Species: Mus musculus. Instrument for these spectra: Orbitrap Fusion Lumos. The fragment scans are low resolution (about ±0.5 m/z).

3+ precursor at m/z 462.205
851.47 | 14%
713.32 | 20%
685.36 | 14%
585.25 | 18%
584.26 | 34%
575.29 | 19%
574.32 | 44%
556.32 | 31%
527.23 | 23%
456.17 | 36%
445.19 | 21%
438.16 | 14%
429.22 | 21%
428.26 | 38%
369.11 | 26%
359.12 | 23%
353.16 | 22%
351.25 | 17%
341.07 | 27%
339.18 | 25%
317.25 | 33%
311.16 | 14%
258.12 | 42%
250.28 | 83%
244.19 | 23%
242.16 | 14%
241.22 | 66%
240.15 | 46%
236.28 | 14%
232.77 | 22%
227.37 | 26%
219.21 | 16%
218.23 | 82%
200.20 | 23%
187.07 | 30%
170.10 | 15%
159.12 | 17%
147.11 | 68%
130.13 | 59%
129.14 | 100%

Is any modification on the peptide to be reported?
Yes, it carries phosphorylation on S4.

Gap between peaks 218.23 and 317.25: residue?
Gap: 99.02 | Match: valine (V) | Residue mass: 99.07

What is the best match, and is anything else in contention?
KEES(+79.97)AGEEQVAK
Confidence in the match: almost certain, 99%

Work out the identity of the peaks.
147.11: y1, 218.23: y2, 317.25: y3, 159.12: y3^2, 445.19: y4, 574.32: y5, 258.12: b2, 129.14: y1-18, 200.20: y2-18, 428.26: y4-17, 685.36: y6-18, 240.15: b2-18, 369.11: b3-18, 527.23: b5-98, 713.32: b7-98, 359.12: a3, 584.26: b10^2 or b6-98, 575.29: y5 iso1

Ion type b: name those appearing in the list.
b2.